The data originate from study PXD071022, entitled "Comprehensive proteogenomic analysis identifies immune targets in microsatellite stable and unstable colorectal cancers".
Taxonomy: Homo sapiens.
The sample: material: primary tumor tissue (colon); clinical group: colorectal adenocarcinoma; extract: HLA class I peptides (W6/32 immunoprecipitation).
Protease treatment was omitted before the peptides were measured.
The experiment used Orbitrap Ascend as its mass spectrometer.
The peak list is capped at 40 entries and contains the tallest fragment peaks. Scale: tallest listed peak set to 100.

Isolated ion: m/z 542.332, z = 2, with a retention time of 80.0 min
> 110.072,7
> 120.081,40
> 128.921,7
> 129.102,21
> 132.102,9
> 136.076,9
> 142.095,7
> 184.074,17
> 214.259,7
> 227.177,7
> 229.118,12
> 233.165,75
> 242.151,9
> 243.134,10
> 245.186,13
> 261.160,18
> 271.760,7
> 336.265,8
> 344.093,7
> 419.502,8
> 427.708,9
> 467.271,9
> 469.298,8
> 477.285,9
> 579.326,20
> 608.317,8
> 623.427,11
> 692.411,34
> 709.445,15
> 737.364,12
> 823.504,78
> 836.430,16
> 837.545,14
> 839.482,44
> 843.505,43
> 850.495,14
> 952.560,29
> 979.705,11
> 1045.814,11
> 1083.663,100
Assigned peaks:
1083.663 precursor
823.504 y7
233.165 a2
839.482 b7
120.081 Imm-F
952.560 b8
261.160 b2
245.186 y2
623.427 y5
132.102 y1
110.072 Imm-H
227.177 y2-H2O
Top candidate: FLAEKHLLL
Assignment confidence: 80%
Lower-ranked matches: FLSILQHLL, 10%